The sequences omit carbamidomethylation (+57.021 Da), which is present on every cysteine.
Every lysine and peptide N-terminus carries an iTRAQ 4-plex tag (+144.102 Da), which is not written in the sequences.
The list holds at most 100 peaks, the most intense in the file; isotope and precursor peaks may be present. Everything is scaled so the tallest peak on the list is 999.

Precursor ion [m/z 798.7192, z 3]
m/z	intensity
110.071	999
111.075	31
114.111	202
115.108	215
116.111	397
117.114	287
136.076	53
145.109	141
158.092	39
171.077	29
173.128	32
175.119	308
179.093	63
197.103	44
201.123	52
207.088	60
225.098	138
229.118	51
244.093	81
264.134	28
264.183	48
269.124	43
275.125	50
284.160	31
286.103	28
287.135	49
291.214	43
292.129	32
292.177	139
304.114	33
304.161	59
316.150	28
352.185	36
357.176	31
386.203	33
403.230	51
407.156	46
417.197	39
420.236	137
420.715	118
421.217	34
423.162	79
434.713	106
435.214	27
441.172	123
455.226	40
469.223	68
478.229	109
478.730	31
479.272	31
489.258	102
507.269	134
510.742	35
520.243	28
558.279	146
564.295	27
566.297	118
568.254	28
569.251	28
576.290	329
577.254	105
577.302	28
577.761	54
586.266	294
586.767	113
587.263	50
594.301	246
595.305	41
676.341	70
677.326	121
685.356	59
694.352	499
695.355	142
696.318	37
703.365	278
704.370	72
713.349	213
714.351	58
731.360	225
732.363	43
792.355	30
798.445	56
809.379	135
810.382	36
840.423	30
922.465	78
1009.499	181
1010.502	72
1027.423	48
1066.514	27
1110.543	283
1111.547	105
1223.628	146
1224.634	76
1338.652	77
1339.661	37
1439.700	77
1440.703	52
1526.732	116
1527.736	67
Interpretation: FQSSHHSTDITSLDQYVER (confidence 99%)
PTMs: only the fixed ones
Elemental formula: C100[13C]3H156N29[15N]O36
Monoisotopic mass: 2393.1370 Da
Precursor error: -0.5 ppm
Intensity explained: 88%
Bonds covered: 18 of 18
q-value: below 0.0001
Protein: Endoplasmin (Hsp90b1, P08113)
Precursor neutral mass: 2393.136 Da
What each peak is: immonium H 110.071 | immonium H M+1 111.075 | reporter ion 114.111 | reporter ion 115.108 | reporter ion 116.111 | reporter ion 117.114 | immonium Y 136.076 | cleaved tag 145.109 | y1-NH3 158.092 | internal SL-CO 173.128 | y1 175.119 | internal SH-CO 197.103 | internal SL 201.123 | internal SH-H2O 207.088 | internal SH 225.098 | internal DI 229.118 | internal DQ 244.093 | internal QY-CO 264.134 | a1 264.183 | internal HH 275.125 | internal STD-H2O 286.103 | y2-NH3 287.135 | internal QY 292.129 | b1 292.177 | internal STD 304.114 | y2 304.161 | internal SLD 316.150 | b5-H2O++ 357.176 | y3-NH3 386.203 | y3 403.230 | internal DQY 407.156 | internal STDI 417.197 | b2 420.236 | b6++ 434.713 | b6++ M+1 435.214 | internal HSTD 441.172 | b7-H2O++ 469.223 | b7++ 478.229 | b7++ M+1 478.730 | a3 479.272 | b3-H2O 489.258 | b3 507.269 | b8-NH3++ 520.243 | y4 566.297 | b4-H2O 576.290 | b9++ 586.266 | b9++ M+1 586.767 | b4 594.301 | b4 M+1 595.305 | y5-H2O 676.341 | y5-NH3 677.326 | y5 694.352 | y5 M+1 695.355 | a5 703.365 | a5 M+1 704.370 | b5-H2O 713.349 | b5-H2O M+1 714.351 | b5 731.360 | b5 M+1 732.363 | y6-NH3 792.355 | y6 809.379 | y6 M+1 810.382 | y7 922.465 | y8 1009.499 | y8 M+1 1010.502 | y9 1110.543 | y9 M+1 1111.547 | y10 1223.628 | y10 M+1 1224.634 | y11 1338.652 | y11 M+1 1339.661 | y12 1439.700 | y12 M+1 1440.703 | y13 1526.732 | y13 M+1 1527.736

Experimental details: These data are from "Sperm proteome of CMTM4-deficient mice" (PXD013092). Biological source: Mus musculus. Conditions of this sample: material: sperm; itraq mix: Cmtm4 knockout and wild type. Protease for the digest: trypsin. The measurements were made on Q Exactive.